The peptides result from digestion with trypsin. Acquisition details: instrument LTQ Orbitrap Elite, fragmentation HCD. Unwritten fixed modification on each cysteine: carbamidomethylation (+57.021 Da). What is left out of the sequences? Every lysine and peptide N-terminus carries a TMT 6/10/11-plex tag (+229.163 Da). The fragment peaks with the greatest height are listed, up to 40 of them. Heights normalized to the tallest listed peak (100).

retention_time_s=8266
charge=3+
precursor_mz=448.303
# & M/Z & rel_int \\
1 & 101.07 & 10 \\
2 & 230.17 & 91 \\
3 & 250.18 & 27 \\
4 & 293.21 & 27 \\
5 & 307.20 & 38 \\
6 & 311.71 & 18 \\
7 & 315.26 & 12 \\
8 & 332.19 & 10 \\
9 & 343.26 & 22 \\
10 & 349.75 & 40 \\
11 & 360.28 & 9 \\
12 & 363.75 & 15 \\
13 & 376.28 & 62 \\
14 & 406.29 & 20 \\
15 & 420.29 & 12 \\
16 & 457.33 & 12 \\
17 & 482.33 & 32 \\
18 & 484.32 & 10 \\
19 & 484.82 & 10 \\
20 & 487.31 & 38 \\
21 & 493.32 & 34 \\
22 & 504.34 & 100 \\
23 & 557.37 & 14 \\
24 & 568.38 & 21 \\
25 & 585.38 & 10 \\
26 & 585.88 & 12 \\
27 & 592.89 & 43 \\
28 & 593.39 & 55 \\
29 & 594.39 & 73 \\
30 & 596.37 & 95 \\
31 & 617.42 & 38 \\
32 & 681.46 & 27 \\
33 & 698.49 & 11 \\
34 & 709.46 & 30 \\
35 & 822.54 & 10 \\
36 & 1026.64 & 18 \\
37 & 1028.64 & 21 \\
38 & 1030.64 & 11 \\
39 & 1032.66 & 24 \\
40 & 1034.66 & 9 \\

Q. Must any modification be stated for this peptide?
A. No, there is none to report.

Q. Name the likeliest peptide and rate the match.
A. IRNIIQK
Confidence in the match: very high

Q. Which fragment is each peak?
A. 101.07 is imm. Q, 230.17 is cleaved tag, 250.18 is b2²⁺, 307.20 is b3²⁺, 315.26 is a1, 343.26 is b1, 363.75 is b4²⁺, 376.28 is y1, 420.29 is b5²⁺, 482.33 is b2-NH3, 484.32 is b6²⁺, 484.82 is b6²⁺ M+1, 487.31 is y2-NH3, 504.34 is y2, 596.37 is b3-NH3, 617.42 is y3, 709.46 is b4-NH3, 822.54 is b5-NH3

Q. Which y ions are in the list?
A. y1, y2 and y3.

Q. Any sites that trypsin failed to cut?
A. Total missed: 1 (after R2).